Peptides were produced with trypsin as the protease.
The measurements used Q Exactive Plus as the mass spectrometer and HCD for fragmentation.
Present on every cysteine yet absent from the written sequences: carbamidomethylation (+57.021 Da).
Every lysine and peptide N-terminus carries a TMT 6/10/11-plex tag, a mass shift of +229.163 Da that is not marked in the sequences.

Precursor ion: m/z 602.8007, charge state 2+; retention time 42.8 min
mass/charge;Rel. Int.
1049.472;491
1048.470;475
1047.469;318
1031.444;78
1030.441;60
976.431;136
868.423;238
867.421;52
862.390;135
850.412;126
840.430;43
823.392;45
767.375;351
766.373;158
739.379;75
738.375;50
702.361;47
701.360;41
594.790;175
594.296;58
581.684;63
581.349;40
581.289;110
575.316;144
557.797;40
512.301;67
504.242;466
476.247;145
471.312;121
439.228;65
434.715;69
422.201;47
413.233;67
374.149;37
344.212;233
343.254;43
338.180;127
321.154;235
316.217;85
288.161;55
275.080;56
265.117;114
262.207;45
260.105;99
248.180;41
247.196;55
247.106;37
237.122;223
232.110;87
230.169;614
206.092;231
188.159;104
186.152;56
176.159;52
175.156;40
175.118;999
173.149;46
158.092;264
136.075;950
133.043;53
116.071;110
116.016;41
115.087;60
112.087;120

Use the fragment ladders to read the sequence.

The neutral mass of the precursor (m/z 602.8007, 2+) is 1203.587 Da.

Reading from the C-terminal end, the y series starts at water plus a proton (19.018):
y1 175.118: +156.100 = R
y2 338.180: +163.062 = Y
y3 439.228: +101.048 = T
y5 701.360: +262.132 = tentatively V + Y, order unknown
Subtract the last y ion from the whole peptide (MH+): 503.23 = tentatively C(+57.02) + N, after taking off the terminal +229.16, order unknown

b ions, from the N-terminus, starting at a proton (1.007):
b1 344.212: +343.205 = N with the terminal +229.16
b2 504.242: +160.030 = C(+57.02)
b4 766.373: +262.131 = tentatively V + Y, order unknown
b5 867.421: +101.048 = T
Between the last b ion and the whole peptide (MH+ - H2O): 319.16 = tentatively R + Y, order unknown

The steps fix NC[gap 262.131]TYR, where a mass stands for residues that they leave open.

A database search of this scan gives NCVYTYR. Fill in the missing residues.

VY accounts for the 262.131 gap (calc. 262.132).
Peptide mass: 1203.591 Da (calculated).

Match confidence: very strong, 98%
Annotation: Imm-R-NH3 112.09, Imm-C(cam) 133.04, Imm-Y 136.08, y1-NH3 158.09, y1 175.12, intact tag 230.17, int CV-CO 232.11, int YT-CO 237.12, int YT-H2O 247.11, int CV 260.11, int YT 265.12, a1 316.22, y2-NH3 321.15, y2 338.18, b1 344.21, y3-NH3 422.20, y3 439.23, a2 476.25, b2 504.24, a3 575.32, y5 701.36, a4 738.38, b4 766.37, b5 867.42